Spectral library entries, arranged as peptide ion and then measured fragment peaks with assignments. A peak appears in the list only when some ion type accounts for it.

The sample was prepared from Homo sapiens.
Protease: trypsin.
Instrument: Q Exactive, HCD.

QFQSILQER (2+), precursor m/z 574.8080
101.071 59 a1
102.056 3 imm E
112.088 3 imm R-NH3
120.081 69 imm F
158.093 9 y1-NH3
173.129 7 int. SI-CO
175.119 50 y1
201.124 9 int. SI
248.139 33 a2
258.124 44 b2-H2O
259.107 27 b2-NH3
276.134 21 b2
304.161 18 y2
386.183 12 b3-H2O
387.165 25 b3-NH3
415.195 9 y3-NH3
428.240 10 y7-H2O++
432.221 32 y3
474.201 10 b4-NH3
545.306 81 y4
565.801 55 parent-H2O++
658.387 36 y5
745.420 100 y6
855.465 10 y7-H2O
873.478 65 y7
1020.546 10 y8
ID confidence: 99%

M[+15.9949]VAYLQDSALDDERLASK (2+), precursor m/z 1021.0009
129.102 8 y1-H2O
136.076 8 imm Y
183.113 7 b2-CH4SO
219.116 55 a2
234.145 16 y2
235.108 7 int. AY
242.149 8 int. LQ
247.111 70 b2
254.150 29 b3-CH4SO
318.149 100 b3
453.212 7 a4
481.210 30 b4
574.372 7 y5
703.406 31 y6
818.433 30 y7
933.454 23 y8
988.994 25 parent-CH4SO++
989.503 38 parent-CH4SO++ M+1
1117.601 14 y10
1204.618 11 y11
1319.625 32 y12
1447.679 28 y13
1560.769 21 y14
1723.841 8 y15
ID confidence: 99%